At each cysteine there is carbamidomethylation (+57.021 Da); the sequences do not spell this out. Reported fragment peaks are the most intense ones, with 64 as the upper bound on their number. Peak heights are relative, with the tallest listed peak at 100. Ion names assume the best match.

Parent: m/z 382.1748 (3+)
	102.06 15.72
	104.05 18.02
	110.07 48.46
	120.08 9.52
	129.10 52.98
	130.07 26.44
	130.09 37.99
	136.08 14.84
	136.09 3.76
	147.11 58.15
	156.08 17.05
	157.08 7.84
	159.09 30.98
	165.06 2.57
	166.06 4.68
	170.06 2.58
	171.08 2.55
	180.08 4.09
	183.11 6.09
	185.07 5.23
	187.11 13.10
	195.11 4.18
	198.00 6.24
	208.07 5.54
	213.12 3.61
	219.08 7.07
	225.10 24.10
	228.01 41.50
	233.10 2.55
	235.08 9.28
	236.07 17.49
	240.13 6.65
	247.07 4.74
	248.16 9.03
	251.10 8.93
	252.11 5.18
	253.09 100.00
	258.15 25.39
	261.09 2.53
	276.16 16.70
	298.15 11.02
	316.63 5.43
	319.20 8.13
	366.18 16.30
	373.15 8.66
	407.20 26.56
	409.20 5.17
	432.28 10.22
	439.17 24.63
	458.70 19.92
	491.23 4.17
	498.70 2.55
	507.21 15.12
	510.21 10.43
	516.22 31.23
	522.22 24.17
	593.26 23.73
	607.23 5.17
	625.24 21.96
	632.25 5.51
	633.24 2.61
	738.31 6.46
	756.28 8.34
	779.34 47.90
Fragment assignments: 102.06 is immonium E | 104.05 is immonium M | 110.07 is immonium H | 129.10 is y1-H2O | 130.09 is y1-NH3 | 147.11 is y1 | 159.09 is immonium W | 219.08 is int. DM-CO | 225.10 is int. DH-CO | 233.10 is int. ME-CO | 247.07 is int. DM | 253.09 is int. DH | 258.15 is y2-H2O | 261.09 is int. ME | 276.16 is y2 | 366.18 is b3 | 373.15 is int. WAD | 407.20 is y3 | 439.17 is int. DHW | 458.70 is y7²⁺ | 507.21 is y8-H2O²⁺ | 510.21 is int. DHWA | 516.22 is y8²⁺ | 522.22 is y4 | 593.26 is y5 | 779.34 is y6
Proposed peptides:
1) LDHWADMEK | 0.99
Mods: none | Formula: C50H73N13O16S | Error: +0.6 ppm | Bond coverage: 8 of 8 | Observed mass: 1143.503 Da | Order not shown by the fragments: none

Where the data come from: The origin of the sample is Homo sapiens. Conditions of this sample: method: Q Exactive, LC-MS/MS. Fragmentation was carried out by HCD.